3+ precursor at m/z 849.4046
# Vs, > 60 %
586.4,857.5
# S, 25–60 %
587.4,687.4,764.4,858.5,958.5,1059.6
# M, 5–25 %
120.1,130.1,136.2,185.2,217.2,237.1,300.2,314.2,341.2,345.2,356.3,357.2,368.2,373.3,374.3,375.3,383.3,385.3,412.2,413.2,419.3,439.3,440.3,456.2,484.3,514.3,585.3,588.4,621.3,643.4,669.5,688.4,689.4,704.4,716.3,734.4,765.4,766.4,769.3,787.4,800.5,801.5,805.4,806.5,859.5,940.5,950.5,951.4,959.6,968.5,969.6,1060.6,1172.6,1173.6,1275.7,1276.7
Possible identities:
* TTEEC(cam)LAYFGVSETTGLTPDQVK (99%)
Modifications: carbamidomethylation on C5
Formula: C110H172N26O41S
Theoretical neutral mass: 2545.1894 Da
Share of listed intensity explained: 65%
Bonds covered: 12 of 22
Species: Homo sapiens
Precursor neutral mass: 2545.192 Da
Order not shown by the fragments: T1-C5, F9-V11, S12-E13, P19-D20, Q21-K23
What each peak is: y3 +QVK = 374.3, y5 +PD = 586.4, y6 +T = 687.4, y7 +L = 800.5, y8 +G = 857.5, y9 +T = 958.5, y10 +T = 1059.6, y12 +SE = 1275.7, b5 = 621.3, b6 +L = 734.4, b7 +A = 805.4, b8 +Y = 968.5, y1-NH3 = 130.1, y3-H2O = 356.3, y3-NH3 = 357.2, b2-H2O = 185.2, b3-H2O = 314.2, b7-H2O = 787.4, b8-H2O = 950.5, y9-H2O or a8 = 940.5, b10 or y21 2+ = 1172.6, immonium F = 120.1, immonium Y = 136.2, y5 M+1 = 587.4, y6 M+1 = 688.4, y7 M+1 = 801.5, y8 M+1 = 858.5, b8-H2O M+1 = 951.4, y9 M+1 = 959.6, b8 M+1 = 969.6, y10 M+1 = 1060.6, y12 M+1 = 1276.7

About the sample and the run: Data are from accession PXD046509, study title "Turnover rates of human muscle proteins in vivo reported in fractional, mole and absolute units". The sample comes from Homo sapiens. Conditions of this sample: material: vastus lateralis muscle; clinical group: healthy, physically active; treatment: daily deuterium oxide (D2O) intake; time: day 8 of D2O intake. Protein digestion was performed with trypsin. MS instrument: Q Exactive HF | fragmentation: HCD. Fragment masses are of low resolution, good to about 0.5 m/z.